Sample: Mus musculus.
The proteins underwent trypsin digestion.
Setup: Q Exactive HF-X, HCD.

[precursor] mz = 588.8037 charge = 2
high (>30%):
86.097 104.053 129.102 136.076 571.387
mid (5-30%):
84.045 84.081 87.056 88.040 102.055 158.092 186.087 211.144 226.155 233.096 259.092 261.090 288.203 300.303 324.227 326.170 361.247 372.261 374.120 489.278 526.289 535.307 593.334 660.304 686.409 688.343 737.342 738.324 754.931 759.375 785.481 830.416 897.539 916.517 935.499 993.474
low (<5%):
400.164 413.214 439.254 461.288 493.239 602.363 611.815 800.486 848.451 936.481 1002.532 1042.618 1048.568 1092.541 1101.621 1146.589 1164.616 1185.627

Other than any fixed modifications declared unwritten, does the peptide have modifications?
No modifications to list.

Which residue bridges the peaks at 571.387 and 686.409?
Observed difference: 115.022. Matching residue: aspartate (D). Residue mass: 115.027.

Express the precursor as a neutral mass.
1175.593 Da, obtained as 2 × (m/z − 1.00728).

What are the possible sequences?
  EMMVDPLLTK - high, 99%

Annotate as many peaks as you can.
imm(E-H2O)	84.045
imm(K-NH3)	84.081
imm(L/I)	86.097
imm(D)	88.040
a1	102.055
imm(M)	104.053
y1-H2O	129.102
a2	233.096
b2	261.090
PLL internal	324.227
DPL internal	326.170
y3	361.247
b3-H2O	374.120
DPLL internal	439.254
y5	571.387
y6	686.409
y7	785.481
y8	916.517